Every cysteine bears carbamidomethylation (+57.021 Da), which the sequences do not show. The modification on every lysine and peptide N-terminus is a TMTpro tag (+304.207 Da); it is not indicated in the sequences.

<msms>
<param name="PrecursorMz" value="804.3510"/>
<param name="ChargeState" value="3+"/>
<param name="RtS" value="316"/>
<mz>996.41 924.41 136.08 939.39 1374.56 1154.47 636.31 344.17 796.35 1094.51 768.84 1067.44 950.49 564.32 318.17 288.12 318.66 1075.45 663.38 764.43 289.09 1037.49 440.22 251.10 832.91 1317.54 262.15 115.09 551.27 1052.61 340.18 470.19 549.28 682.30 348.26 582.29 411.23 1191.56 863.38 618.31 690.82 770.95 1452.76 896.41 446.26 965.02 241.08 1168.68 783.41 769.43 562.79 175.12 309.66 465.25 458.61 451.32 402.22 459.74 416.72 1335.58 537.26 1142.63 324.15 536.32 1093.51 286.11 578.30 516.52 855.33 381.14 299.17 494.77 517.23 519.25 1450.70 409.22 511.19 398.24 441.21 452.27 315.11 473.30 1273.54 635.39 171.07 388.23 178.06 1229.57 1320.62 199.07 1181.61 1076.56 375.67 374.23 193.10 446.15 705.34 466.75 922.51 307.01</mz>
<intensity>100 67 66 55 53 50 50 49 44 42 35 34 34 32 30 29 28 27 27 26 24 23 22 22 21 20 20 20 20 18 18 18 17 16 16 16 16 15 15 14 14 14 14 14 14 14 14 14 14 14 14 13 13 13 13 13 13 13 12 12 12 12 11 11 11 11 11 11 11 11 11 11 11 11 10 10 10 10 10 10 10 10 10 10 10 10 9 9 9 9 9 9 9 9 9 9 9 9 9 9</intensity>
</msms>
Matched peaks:
- 136.08: immonium Y
- 175.12: y_1
- 262.15: y_2
- 299.17: int(QLG)
- 315.11: int(GPC)
- 446.15: int(GPCM)
- 470.19: y_8²⁺
- 549.28: b_2
- 551.27: y_5
- 618.31: b_3-H2O
- 636.31: b_3
- 682.30: y_6
- 796.35: b_4
- 896.41: a_5
- 924.41: b_5
- 939.39: y_8
- 996.41: y_9
- 1037.49: b_6
- 1067.44: y_10
- 1094.51: b_7
- 1154.47: y_11
- 1317.54: y_12
- 1374.56: y_13
Candidate peptides:
- EDSCQLGYSAGPCMGMTSR - 0.99
Modifications: only the fixed ones
Calculated monoisotopic mass: 2410.0346 Da
Share of listed intensity explained: 40%
Backbone bonds with an ion: 14 of 18
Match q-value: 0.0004
Source protein: Protein AMBP (AMBP, P02760)
Protein positions: 228-246
Protein's organism: Homo sapiens
Neutral mass: 2410.031 Da

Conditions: This sample is of Homo sapiens origin. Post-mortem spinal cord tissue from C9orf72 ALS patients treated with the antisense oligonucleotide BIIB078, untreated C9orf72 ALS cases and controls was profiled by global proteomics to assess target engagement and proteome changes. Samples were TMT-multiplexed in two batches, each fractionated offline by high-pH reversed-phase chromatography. Sample details: run type: fraction series; material: spinal cord tissue; extract: high-pH reversed-phase peptide fraction; fraction: 54. Protease used: trypsin. Instrument used: Orbitrap Astral. Fragmentation used: HCD.